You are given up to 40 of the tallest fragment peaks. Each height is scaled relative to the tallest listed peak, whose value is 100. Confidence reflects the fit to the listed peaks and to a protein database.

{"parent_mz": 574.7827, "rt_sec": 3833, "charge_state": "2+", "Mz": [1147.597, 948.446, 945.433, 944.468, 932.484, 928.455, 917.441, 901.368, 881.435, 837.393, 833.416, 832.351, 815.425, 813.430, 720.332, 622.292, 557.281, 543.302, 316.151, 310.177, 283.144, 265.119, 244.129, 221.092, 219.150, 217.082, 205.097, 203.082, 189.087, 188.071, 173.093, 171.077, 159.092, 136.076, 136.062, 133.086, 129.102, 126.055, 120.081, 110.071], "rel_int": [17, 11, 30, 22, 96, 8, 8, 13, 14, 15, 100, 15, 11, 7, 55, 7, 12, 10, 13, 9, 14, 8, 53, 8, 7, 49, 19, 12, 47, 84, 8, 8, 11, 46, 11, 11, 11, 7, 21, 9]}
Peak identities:
y6 833.42
y7 932.48
y5 720.33
b2 217.08
a2 189.09
b8 944.47
y1 205.10
b3 316.15
b7 815.43
immonium W 159.09
Shortlist:
- SEVLTREEW | secure
Modifications: none
Molecular formula: C50H77N13O18
Theoretical neutral mass: 1147.5510 Da
Explained intensity: 46%
Bonds covered: 5 of 8
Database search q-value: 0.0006
Protein: TBC1 domain family member 31 (TBC1D31, Q96DN5)
Precursor neutral mass: 1147.551 Da

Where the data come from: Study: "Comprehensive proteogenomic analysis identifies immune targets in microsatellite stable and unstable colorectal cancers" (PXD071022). Sample organism: Homo sapiens. Sample details: material: primary tumor tissue (sigmoid colon); clinical group: colon adenocarcinoma; extract: HLA class I peptides (W6/32 immunoprecipitation). Undigested sample; no protease applied. The instrument was Orbitrap Ascend.